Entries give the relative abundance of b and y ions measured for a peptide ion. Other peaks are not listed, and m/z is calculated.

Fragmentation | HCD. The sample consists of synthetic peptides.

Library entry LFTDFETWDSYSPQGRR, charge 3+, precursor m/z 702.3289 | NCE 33
175.12(7) (y1)
261.16(20) (b2)
350.70(2) (y6++)
362.21(2) (b3)
475.74(45) (y8++)
533.26(5) (y9++)
613.35(3) (y5)
626.30(7) (y10++)
676.82(27) (y11++)
741.34(17) (y12++)
814.88(59) (y13++)
872.39(29) (y14++)
922.91(100) (y15++)
950.48(11) (y8)
996.45(22) (y16++)

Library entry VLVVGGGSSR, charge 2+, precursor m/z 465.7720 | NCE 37
175.12(12) (y1)
213.16(100) (b2)
262.15(2) (y2)
312.23(15) (b3)
349.18(2) (y3)
406.20(3) (y4)
463.23(12) (y5)
520.25(99) (y6)
619.32(86) (y7)
718.38(66) (y8)
831.47(6) (y9)

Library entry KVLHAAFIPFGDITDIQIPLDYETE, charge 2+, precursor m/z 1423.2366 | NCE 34
148.06(2) (y1)
228.17(1) (b2)
249.11(11) (y2)
341.25(1) (b3)
378.15(2) (y3)
478.31(6) (b4)
541.21(3) (y4)
549.35(7) (b5)
620.39(7) (b6)
648.86(4) (b12++)
656.24(2) (y5)
705.40(3) (b13++)
755.92(2) (b14++)
767.46(19) (b7)
813.44(13) (b15++)
866.38(100) (y7)
869.98(7) (b16++)
880.54(67) (b8)
934.01(15) (b17++)
977.59(2) (b9)
979.46(9) (y8)
990.55(7) (b18++)
1107.52(1) (y9)
1124.66(3) (b10)
1296.71(3) (b12)
1409.79(2) (b13)

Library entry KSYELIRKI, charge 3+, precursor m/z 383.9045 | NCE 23
132.10(3) (y1)
260.20(2) (y2)
265.19(3) (y4++)
321.74(13) (y5++)
379.20(2) (b3)
386.26(6) (y6++)
416.30(11) (y3)
445.76(5) (b7++)
467.79(16) (y7++)
508.24(8) (b4)
509.81(7) (b8++)
511.31(100) (y8++)
529.38(21) (y4)
621.32(5) (b5)
642.47(14) (y5)
771.51(15) (y6)
890.51(3) (b7)

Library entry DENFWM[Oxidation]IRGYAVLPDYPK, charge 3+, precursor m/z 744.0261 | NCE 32
147.11(32) (y1)
244.17(100) (y2)
245.08(55) (b2)
359.12(36) (b3)
407.23(41) (y3)
506.19(14) (b4)
619.31(91) (y5)
639.85(18) (y11++)
696.39(18) (y12++)
732.39(23) (y6)
769.91(27) (y13++)
831.46(41) (y7)
862.95(64) (y14++)
902.50(18) (y8)
936.48(27) (y15++)
993.50(27) (y16++)
1122.58(5) (y10)

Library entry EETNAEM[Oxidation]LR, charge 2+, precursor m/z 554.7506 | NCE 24
175.12(20) (y1)
259.09(31) (b2)
288.20(22) (y2)
360.14(6) (b3)
375.18(12) (y6++)
425.71(45) (y7++)
435.24(45) (y3)
474.18(2) (b4)
490.23(2) (y8++)
545.22(7) (b5)
564.28(100) (y4)
635.32(80) (y5)
674.26(1) (b6)
749.36(46) (y6)
850.41(67) (y7)

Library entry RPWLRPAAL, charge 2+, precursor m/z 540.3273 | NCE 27
132.10(17) (y1)
203.14(13) (y2)
355.22(20) (b5++)
371.23(19) (y4)
439.26(7) (b7++)
462.28(21) (y8++)
474.78(27) (b8++)
553.32(7) (b4)
640.41(7) (y6)
709.43(8) (b5)
826.49(12) (y7)
923.55(100) (y8)

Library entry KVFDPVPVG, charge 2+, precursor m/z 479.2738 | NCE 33
175.11(7) (y2)
228.17(2) (b2)
272.16(81) (y3)
294.16(2) (b5++)
343.70(2) (b6++)
375.24(5) (b3)
490.27(34) (b4)
587.32(15) (b5)
686.39(100) (b6)

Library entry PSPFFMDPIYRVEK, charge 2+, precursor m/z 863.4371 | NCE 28
147.11(2) (y1)
185.09(7) (b2)
276.16(2) (y2)
429.21(3) (b4)
531.32(2) (y4)
576.28(8) (b5)
649.33(2) (y10++)
722.87(2) (y11++)
771.39(100) (y12++)
790.38(9) (b13++)
814.91(18) (y13++)
822.35(16) (b7)
904.53(59) (y7)
1019.55(14) (y8)
1150.59(17) (y9)
1297.66(13) (y10)
1541.78(2) (y12)

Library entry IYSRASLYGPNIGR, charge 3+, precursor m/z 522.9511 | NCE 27
175.12(3) (y1)
232.14(10) (y2)
277.15(8) (b2)
278.66(52) (y5++)
307.17(27) (y6++)
339.68(5) (b6++)
345.22(10) (y3)
388.71(14) (y7++)
396.22(2) (b7++)
459.27(21) (y4)
506.27(2) (b9++)
520.29(2) (b4)
556.32(54) (y5)
591.32(2) (b5)
602.33(2) (y11++)
613.34(88) (y6)
645.85(100) (y12++)
678.36(26) (b6)
727.38(98) (y13++)
776.40(27) (y7)
791.44(63) (b7)
889.49(1) (y8)
954.50(26) (b8)
1011.53(21) (b9)
1047.56(1) (y10)

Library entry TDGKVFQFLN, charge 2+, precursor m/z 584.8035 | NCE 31
133.06(100) (y1)
217.08(24) (b2)
246.14(35) (y2)
388.70(17) (b7++)
393.21(4) (y3)
402.20(11) (b4)
501.27(22) (b5)
648.34(25) (b6)
776.39(58) (b7)
923.46(85) (b8)
952.53(12) (y8)
1036.55(10) (b9)

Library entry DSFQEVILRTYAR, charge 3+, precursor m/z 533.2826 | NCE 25
203.07(13) (b2)
333.69(3) (y5++)
350.13(3) (b3)
390.23(4) (y6++)
446.77(12) (y7++)
478.19(2) (b4)
496.31(20) (y8++)
510.27(2) (y4)
560.83(66) (y9++)
607.24(2) (b5)
624.86(100) (y10++)
698.39(55) (y11++)
741.91(1) (y12++)

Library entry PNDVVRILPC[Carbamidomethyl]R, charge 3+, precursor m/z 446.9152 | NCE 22
175.12(2) (y1)
212.10(10) (b2)
216.60(2) (y3++)
327.13(4) (b3)
341.19(3) (b6++)
397.73(10) (b7++)
407.74(2) (y6++)
426.20(1) (b4)
432.20(17) (y3)
454.27(9) (b8++)
457.27(7) (y7++)
506.81(14) (y8++)
545.29(2) (y4)
564.32(50) (y9++)
621.34(100) (y10++)
658.37(2) (y5)
794.45(1) (b7)